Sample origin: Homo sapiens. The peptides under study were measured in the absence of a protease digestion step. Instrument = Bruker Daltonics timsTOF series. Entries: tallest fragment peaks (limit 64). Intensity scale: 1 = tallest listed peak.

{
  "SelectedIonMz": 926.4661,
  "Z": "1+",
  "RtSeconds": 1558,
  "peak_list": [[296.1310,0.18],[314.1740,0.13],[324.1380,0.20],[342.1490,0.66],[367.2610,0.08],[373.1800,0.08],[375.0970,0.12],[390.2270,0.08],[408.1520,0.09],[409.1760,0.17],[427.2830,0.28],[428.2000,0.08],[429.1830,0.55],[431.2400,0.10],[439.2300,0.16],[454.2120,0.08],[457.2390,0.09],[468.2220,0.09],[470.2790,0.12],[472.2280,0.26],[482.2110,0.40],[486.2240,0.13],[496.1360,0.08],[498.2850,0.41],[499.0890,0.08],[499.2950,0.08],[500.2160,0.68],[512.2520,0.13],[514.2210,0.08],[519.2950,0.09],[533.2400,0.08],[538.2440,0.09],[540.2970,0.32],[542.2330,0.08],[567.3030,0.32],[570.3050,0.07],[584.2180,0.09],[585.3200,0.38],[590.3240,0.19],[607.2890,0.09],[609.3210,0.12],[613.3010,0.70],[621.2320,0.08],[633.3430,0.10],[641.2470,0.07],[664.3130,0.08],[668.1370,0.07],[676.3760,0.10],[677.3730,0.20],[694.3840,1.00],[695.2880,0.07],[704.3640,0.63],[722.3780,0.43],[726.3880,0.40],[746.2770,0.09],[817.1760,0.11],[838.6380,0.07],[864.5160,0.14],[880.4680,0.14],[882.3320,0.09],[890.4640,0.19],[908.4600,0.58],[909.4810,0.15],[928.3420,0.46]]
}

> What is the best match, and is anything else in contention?
AEIIASHW
Reliability: 99%

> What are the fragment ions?
int. ASH: 296.13
b3: 314.17
y2-H2O: 324.14
y2: 342.15
y3: 429.18
y4-H2O: 482.21
b5: 498.29
b5 M+1: 499.30
y4: 500.22
b6-H2O: 567.30
b6: 585.32
y5: 613.30
a7: 694.38
b7-H2O: 704.36
b7: 722.38
y6: 726.39
precursor-H2O: 908.46

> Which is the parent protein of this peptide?
Rabankyrin-5 (ANKFY1, Q9P2R3), residues 187 to 194.

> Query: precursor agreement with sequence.
Using the theoretical m/z of 926.4730, one obtains an error of -7.5 ppm.

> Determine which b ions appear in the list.
b3, b5, b6 and b7.

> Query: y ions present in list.
y2, y3, y4, y5 and y6.